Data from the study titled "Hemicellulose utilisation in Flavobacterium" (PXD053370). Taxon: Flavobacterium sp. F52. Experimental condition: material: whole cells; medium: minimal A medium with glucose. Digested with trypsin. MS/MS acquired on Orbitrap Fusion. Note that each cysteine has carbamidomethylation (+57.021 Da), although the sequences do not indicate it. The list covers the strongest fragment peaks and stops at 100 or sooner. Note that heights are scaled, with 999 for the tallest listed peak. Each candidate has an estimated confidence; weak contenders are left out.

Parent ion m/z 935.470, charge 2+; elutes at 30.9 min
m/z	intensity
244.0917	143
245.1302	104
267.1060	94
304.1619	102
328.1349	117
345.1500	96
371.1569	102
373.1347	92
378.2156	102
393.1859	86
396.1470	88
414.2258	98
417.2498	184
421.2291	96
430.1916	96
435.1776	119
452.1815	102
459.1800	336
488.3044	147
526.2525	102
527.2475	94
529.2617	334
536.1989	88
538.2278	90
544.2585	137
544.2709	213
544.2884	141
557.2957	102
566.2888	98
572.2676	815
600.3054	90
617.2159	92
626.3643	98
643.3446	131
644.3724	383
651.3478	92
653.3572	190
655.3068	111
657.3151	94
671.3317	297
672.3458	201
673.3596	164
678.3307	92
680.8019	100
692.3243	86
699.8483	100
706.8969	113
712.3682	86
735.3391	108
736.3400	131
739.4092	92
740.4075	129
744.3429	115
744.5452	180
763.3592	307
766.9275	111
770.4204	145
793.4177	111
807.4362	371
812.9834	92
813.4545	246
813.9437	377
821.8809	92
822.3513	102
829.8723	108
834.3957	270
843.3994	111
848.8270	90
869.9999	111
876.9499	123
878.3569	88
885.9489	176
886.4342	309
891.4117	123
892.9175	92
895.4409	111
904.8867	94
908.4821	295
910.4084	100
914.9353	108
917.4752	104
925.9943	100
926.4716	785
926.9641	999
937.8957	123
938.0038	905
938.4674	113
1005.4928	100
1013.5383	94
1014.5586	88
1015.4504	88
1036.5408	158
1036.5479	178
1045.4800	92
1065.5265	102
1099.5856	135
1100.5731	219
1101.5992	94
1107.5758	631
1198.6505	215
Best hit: VKADDAYAQTYNIIER
Estimated confidence: 0.75
Runners-up: VKADDAYAQTYNILER, probability 0.25
I/L variants: identical fragment masses.
What each peak is for the first candidate: 304.1619: y2, 417.2498: y3, 644.3724: y5, 807.4362: y6, 908.4821: y7, 1036.5408: y8, 1107.5758: y9, 671.3317: y11 2+, 821.8809: y14 2+, 885.9489: y15 2+, 529.2617: b5, 600.3054: b6, 763.3592: b7, 834.3957: b8, 626.3643: y5-H2O, 1045.4800: b10-H2O, 926.4716: prec-H2O 2+, 926.9641: prec-NH3 2+, 373.1347: internal ADDA, 430.1916: internal KADD